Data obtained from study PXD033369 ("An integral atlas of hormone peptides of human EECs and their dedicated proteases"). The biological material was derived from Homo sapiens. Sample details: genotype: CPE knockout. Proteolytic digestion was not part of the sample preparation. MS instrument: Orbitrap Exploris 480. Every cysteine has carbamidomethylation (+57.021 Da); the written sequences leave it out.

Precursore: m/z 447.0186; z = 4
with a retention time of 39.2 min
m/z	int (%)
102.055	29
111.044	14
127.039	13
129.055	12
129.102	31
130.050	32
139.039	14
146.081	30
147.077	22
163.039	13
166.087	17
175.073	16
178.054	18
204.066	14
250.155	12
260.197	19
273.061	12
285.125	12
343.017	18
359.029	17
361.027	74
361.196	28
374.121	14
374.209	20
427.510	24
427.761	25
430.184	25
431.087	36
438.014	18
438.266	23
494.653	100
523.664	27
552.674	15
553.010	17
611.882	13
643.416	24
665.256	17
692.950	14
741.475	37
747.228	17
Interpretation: [+42.0106]-SSSPVNVKKLKVSELK, 90%
Modifications: acetylation on the N-terminus | Theoretical neutral mass: 1784.0407 Da | Precursor error: +2.5 ppm | Share of listed intensity explained: 37% | Protein match: Heterogeneous nuclear ribonucleoprotein U (HNRNPU, Q00839) | Residues: 2-17 | Organism: Homo sapiens | Order taken from the database: N6-E14, L15-K16
Ions assigned:
a1: 102.06
y1-H2O: 129.10
b1: 130.05
y2: 260.20
y13^3: 494.65
y14^3: 523.66
y15^3: 552.67
y15^3 iso1: 553.01
y11^2: 643.42
y12^2: 692.95
y13^2: 741.48